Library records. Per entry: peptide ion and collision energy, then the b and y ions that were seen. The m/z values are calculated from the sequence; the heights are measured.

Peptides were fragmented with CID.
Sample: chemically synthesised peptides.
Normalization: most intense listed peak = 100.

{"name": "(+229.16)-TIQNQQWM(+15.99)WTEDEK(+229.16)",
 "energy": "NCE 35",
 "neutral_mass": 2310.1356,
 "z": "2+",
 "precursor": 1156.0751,
 "mass": [376.276, 505.318, 572.361, 620.345, 686.403, 749.388, 814.462, 850.436, 942.521, 1036.515, 1128.600, 1183.550, 1275.635, 1369.630, 1806.832],
 "I": [20, 100, 40, 40, 20, 20, 40, 40, 60, 60, 60, 20, 20, 40, 40],
 "annotation": ["y1", "y2", "b3", "y3", "b4", "y4", "b5", "y5", "b6", "y6", "b7", "y7", "b8", "y8", "b12"]}

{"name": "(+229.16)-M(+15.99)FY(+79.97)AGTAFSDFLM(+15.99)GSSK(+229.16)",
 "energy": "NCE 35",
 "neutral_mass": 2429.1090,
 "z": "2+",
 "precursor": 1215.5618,
 "mass": [376.276, 377.206, 463.308, 524.274, 550.340, 607.361, 608.808, 717.860, 754.397, 767.304, 768.384, 832.414, 838.341, 867.481, 895.362, 996.410, 1014.549, 1067.447, 1129.576, 1216.608, 1301.547, 1363.677, 1416.574, 1434.714, 1535.761, 1563.643, 1592.783, 1663.820, 1676.727, 1823.762, 1880.784, 1906.850, 1967.816],
 "I": [18, 6, 12, 6, 6, 36, 4, 2, 17, 13, 4, 3, 18, 13, 13, 22, 100, 21, 47, 3, 5, 33, 80, 20, 10, 14, 19, 9, 12, 9, 3, 6, 1],
 "annotation": ["y1", "b1", "y2", "b2", "y3", "y4", "y9(2+)", "y11(2+)", "y5", "b3", "y12(2+)", "y14(2+)", "b4", "y6", "b5", "b6", "y7", "b7", "y8", "y9", "b9", "y10", "b10", "y11", "y12", "b11", "y13", "y14", "b12", "b13", "b14", "y15", "b15"]}

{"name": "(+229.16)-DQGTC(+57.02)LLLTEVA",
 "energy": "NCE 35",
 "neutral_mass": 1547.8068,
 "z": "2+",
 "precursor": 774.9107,
 "mass": [419.214, 532.298, 758.466, 904.440, 1017.524, 1130.608, 1231.655],
 "I": [20, 20, 20, 20, 80, 100, 20],
 "annotation": ["y4", "y5", "y7", "b6", "b7", "b8", "b9"]}

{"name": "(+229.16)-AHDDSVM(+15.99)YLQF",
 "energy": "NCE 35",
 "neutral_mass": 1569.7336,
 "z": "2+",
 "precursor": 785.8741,
 "mass": [294.145, 407.229, 427.714, 501.232, 553.293, 570.292, 582.763, 639.305, 668.320, 703.335, 717.328, 755.352, 854.421, 1001.456, 1164.519, 1277.603],
 "I": [4, 1, 1, 21, 3, 2, 48, 34, 3, 100, 4, 4, 9, 11, 8, 24],
 "annotation": ["y2", "y3", "b6(2+)", "b7(2+)", "b3", "y4", "b8(2+)", "b9(2+)", "b4", "b10(2+)", "y5", "b5", "b6", "b7", "b8", "b9"]}

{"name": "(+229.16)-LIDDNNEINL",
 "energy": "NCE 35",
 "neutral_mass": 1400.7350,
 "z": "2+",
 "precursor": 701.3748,
 "mass": [246.145, 343.254, 359.229, 456.338, 488.271, 571.365, 602.314, 686.392, 716.357, 800.435, 831.384, 914.478, 946.411, 1043.521, 1059.495, 1156.605],
 "I": [26, 6, 12, 11, 3, 32, 5, 8, 6, 6, 2, 9, 3, 55, 5, 100],
 "annotation": ["y2", "b1", "y3", "b2", "y4", "b3", "y5", "b4", "y6", "b5", "y7", "b6", "y8", "b7", "y9", "b8"]}